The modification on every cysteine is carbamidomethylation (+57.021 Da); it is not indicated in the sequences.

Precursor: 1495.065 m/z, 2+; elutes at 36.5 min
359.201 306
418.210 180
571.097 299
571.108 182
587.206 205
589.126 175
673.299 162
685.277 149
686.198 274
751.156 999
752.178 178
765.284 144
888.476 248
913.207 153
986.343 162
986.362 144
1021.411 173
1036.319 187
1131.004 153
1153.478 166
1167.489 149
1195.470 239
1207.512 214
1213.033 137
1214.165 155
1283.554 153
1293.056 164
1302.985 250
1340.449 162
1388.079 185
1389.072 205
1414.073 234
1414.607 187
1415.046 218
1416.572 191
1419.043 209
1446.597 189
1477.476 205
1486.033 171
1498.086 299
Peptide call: no reliable match

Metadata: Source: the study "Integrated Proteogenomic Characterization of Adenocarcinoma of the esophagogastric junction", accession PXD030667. Source species: Homo sapiens. The proteins had been digested by trypsin. The peptides were measured on autoflex.